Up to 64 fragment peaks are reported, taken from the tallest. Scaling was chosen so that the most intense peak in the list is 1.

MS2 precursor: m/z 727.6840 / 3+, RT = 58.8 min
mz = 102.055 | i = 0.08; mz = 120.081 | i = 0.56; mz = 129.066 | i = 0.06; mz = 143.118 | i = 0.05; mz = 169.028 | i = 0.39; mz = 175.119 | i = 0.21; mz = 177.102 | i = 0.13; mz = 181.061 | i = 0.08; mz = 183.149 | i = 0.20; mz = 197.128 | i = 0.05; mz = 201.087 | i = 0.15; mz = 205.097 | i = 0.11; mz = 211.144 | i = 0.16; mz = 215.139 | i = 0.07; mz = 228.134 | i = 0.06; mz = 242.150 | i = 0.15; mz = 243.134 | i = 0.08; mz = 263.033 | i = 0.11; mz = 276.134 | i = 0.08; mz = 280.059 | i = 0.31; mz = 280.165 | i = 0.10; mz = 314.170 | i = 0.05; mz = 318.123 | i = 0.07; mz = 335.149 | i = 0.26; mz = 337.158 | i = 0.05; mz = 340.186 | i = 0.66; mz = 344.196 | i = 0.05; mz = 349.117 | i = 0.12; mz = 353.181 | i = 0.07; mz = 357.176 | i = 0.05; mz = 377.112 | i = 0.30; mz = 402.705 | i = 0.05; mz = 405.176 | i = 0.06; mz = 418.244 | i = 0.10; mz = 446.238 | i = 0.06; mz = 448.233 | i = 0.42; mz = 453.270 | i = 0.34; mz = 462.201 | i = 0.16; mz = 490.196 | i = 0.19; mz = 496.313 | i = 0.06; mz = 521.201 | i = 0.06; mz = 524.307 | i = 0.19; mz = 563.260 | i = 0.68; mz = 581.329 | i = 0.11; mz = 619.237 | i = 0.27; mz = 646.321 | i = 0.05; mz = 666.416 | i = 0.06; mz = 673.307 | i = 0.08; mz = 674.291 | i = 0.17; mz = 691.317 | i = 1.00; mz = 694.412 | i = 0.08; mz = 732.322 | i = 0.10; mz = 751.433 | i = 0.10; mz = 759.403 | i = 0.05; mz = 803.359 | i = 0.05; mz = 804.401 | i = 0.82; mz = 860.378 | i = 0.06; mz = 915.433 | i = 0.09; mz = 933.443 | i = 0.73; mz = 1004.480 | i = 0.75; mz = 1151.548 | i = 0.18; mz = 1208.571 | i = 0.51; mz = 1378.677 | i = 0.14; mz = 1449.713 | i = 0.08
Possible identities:
- C(+47.98)QPLELAGLGFAELQDLC(+57.02)R, probability 90%
Chemical formula: C92H149N25O32S2
Theoretical neutral mass: 2180.0242 Da
Mass error: +2.7 ppm
Source protein: Troponin I, cardiac muscle (TNNI3, P19429)
Location: 80-98
Organism: Homo sapiens
Residues the ladder does not order: C1-Q2
What each peak is:
mz = 102.055 | i = 0.08 | assignment = immonium E; mz = 120.081 | i = 0.56 | assignment = immonium F; mz = 129.066 | i = 0.06 | assignment = internal AG; mz = 143.118 | i = 0.05 | assignment = none; mz = 169.028 | i = 0.39 | assignment = none; mz = 175.119 | i = 0.21 | assignment = y1; mz = 177.102 | i = 0.13 | assignment = internal GF-CO; mz = 181.061 | i = 0.08 | assignment = none; mz = 183.149 | i = 0.20 | assignment = internal PL-CO; mz = 197.128 | i = 0.05 | assignment = none; mz = 201.087 | i = 0.15 | assignment = internal AE; mz = 205.097 | i = 0.11 | assignment = internal GF; mz = 211.144 | i = 0.16 | assignment = internal PL; mz = 215.139 | i = 0.07 | assignment = internal LE-CO; mz = 228.134 | i = 0.06 | assignment = internal GLG; mz = 242.150 | i = 0.15 | assignment = internal LQ; mz = 243.134 | i = 0.08 | assignment = internal LE; mz = 263.033 | i = 0.11 | assignment = b2-NH3; mz = 276.134 | i = 0.08 | assignment = internal GFA; mz = 280.059 | i = 0.31 | assignment = b2; mz = 280.165 | i = 0.10 | assignment = none; mz = 314.170 | i = 0.05 | assignment = internal ELA; mz = 318.123 | i = 0.07 | assignment = y2-NH3; mz = 335.149 | i = 0.26 | assignment = y2; mz = 337.158 | i = 0.05 | assignment = y5-H2O^2; mz = 340.186 | i = 0.66 | assignment = internal PLE; mz = 344.196 | i = 0.05 | assignment = none; mz = 349.117 | i = 0.12 | assignment = a3; mz = 353.181 | i = 0.07 | assignment = none; mz = 357.176 | i = 0.05 | assignment = internal LQD; mz = 377.112 | i = 0.30 | assignment = b3; mz = 402.705 | i = 0.05 | assignment = y6^2; mz = 405.176 | i = 0.06 | assignment = internal GFAE; mz = 418.244 | i = 0.10 | assignment = none; mz = 446.238 | i = 0.06 | assignment = none; mz = 448.233 | i = 0.42 | assignment = y3; mz = 453.270 | i = 0.34 | assignment = internal PLEL; mz = 462.201 | i = 0.16 | assignment = a4; mz = 490.196 | i = 0.19 | assignment = b4; mz = 496.313 | i = 0.06 | assignment = none; mz = 521.201 | i = 0.06 | assignment = none; mz = 524.307 | i = 0.19 | assignment = internal PLELA; mz = 563.260 | i = 0.68 | assignment = y4; mz = 581.329 | i = 0.11 | assignment = internal PLELAG; mz = 619.237 | i = 0.27 | assignment = b5; mz = 646.321 | i = 0.05 | assignment = none; mz = 666.416 | i = 0.06 | assignment = none; mz = 673.307 | i = 0.08 | assignment = y5-H2O; mz = 674.291 | i = 0.17 | assignment = y5-NH3; mz = 691.317 | i = 1.00 | assignment = y5; mz = 694.412 | i = 0.08 | assignment = none; mz = 732.322 | i = 0.10 | assignment = b6; mz = 751.433 | i = 0.10 | assignment = none; mz = 759.403 | i = 0.05 | assignment = none; mz = 803.359 | i = 0.05 | assignment = b7; mz = 804.401 | i = 0.82 | assignment = y6; mz = 860.378 | i = 0.06 | assignment = b8; mz = 915.433 | i = 0.09 | assignment = y7-H2O; mz = 933.443 | i = 0.73 | assignment = y7; mz = 1004.480 | i = 0.75 | assignment = y8; mz = 1151.548 | i = 0.18 | assignment = y9; mz = 1208.571 | i = 0.51 | assignment = y10; mz = 1378.677 | i = 0.14 | assignment = y12; mz = 1449.713 | i = 0.08 | assignment = y13

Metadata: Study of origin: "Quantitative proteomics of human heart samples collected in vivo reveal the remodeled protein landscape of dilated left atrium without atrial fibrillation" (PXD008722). The sample derives from Homo sapiens. Deep label-free proteomics of cardiac biopsies taken during mitral valve surgery from patients with mitral valve regurgitation and dilated left atrium but no atrial fibrillation, comparing right atrium, left atrium and left ventricle. These runs cover only right atrial biopsies from three individuals, each pre-fractionated into 12 high-pH fractions. Recorded for this sample: material: right atrium biopsy; clinical group: mitral valve regurgitation; fraction: 10. Digestion protease: trypsin. Acquired on Q Exactive with HCD.